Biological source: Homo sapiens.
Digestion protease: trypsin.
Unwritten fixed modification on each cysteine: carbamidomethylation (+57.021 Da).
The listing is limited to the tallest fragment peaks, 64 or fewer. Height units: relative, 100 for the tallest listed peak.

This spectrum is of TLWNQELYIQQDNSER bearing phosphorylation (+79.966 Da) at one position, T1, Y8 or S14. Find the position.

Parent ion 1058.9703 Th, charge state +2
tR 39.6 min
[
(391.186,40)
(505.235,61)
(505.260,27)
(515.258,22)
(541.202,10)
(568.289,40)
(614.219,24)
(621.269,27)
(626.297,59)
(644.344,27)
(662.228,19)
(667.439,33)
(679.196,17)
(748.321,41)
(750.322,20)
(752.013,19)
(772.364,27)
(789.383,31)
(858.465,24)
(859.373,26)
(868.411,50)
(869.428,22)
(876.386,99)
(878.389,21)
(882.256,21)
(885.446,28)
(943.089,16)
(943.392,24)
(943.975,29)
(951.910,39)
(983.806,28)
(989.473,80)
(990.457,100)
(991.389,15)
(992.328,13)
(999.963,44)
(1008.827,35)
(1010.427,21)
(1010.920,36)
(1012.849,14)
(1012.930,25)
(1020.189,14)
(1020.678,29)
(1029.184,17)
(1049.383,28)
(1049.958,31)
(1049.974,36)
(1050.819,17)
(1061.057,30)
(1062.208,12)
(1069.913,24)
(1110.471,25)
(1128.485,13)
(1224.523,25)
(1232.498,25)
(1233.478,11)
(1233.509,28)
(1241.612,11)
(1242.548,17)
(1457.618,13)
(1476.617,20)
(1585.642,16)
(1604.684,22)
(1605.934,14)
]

y4 at 505.235, y7 at 876.386 and y8 at 989.473 can be explained by Y8 but not by S14. Ion(s) b6 at 772.364, b7 at 885.446 and y14++ at 951.910: match for Y8, no match for T1. The peptide is TLWNQELY[Phospho]IQQDNSER; the site is Y8.

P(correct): 99%
What each peak is: y7 (876.386) | y8 (989.473) | y4 (505.235) | b5-NH3 (626.297) | b7-NH3 (868.411) | y6 (748.321) | y3 (391.186) | y14++ (951.910) | precursor-H2O++ (1049.958) | b7 (885.446) | y9 iso1 (1233.509) | b6 (772.364) | y9 (1232.498) | b8-H2O (1110.471) | b9-NH3 (1224.523) | y14-NH3++ (943.392) | internal-QELY[Phospho] (614.219) | b4 (515.258) | y12-NH3 (1585.642) | y11-NH3 (1457.618) | b8 (1128.485)